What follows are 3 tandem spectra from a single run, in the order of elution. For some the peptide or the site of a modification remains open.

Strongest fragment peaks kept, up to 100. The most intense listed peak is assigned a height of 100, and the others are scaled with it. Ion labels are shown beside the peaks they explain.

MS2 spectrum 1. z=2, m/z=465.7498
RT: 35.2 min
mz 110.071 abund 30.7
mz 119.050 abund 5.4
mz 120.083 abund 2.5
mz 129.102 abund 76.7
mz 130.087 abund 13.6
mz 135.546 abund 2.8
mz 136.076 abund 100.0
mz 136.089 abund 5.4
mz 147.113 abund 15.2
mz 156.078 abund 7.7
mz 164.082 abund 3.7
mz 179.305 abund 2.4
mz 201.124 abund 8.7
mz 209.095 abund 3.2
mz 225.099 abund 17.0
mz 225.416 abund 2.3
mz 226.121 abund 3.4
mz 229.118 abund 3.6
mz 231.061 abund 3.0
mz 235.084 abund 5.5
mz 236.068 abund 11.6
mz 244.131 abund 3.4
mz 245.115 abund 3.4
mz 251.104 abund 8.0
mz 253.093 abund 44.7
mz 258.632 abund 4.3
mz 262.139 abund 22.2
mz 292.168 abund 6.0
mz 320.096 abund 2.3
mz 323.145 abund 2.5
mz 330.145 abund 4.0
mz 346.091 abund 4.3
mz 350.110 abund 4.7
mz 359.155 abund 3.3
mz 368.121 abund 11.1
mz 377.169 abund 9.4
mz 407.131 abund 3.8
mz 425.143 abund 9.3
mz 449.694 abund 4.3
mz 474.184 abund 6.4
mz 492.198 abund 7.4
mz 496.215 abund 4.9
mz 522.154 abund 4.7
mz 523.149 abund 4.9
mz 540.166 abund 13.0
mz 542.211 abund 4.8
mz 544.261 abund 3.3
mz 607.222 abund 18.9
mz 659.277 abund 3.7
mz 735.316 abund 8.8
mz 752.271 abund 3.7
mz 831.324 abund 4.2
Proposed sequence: no peptide assigned

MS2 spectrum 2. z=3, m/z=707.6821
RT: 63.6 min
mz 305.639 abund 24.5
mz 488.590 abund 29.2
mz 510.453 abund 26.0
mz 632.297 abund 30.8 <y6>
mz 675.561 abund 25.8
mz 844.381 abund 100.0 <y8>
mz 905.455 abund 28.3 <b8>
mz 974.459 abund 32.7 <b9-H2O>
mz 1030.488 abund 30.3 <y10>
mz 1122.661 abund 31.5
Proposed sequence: ALRTDYNASVSVPDSSGPER
Probability correct: 0.60

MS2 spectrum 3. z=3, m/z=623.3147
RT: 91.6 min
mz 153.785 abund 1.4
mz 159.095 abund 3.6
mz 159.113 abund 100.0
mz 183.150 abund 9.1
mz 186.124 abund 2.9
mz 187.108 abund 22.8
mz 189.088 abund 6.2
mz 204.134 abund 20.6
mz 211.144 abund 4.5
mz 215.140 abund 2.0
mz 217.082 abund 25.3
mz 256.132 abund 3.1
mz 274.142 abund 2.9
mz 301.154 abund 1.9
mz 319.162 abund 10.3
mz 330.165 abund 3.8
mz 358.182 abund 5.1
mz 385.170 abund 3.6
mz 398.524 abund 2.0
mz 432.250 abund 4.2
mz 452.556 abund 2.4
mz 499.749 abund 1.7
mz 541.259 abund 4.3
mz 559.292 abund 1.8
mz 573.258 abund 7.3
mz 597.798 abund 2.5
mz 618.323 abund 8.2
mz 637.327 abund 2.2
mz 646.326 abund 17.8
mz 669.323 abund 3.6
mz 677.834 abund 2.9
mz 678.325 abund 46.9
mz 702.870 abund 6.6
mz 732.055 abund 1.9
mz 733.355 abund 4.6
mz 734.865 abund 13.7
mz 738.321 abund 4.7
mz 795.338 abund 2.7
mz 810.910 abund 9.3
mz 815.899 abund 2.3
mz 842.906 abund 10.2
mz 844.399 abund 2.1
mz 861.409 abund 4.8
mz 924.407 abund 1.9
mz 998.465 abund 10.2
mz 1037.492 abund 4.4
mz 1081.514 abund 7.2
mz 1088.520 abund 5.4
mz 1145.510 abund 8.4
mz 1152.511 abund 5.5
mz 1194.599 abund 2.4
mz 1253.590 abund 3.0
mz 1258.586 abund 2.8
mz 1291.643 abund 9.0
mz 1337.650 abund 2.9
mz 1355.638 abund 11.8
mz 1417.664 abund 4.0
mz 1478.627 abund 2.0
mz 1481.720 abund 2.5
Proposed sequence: unknown

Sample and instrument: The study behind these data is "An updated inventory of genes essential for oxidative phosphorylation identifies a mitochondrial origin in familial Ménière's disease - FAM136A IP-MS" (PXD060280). Species of origin: Homo sapiens. The study builds an inventory of genes needed for oxidative phosphorylation and focuses on FAM136A, a gene linked to familial Ménière's disease, which supports inter-membrane space protein homeostasis. This dataset is an immunoprecipitation-mass spectrometry experiment in K562 cells that compares FAM136A pull-downs with GFP control pull-downs to find FAM136A interactors. Protein digestion was performed with trypsin. Note that the data were acquired on Orbitrap Exploris 480 with HCD fragmentation.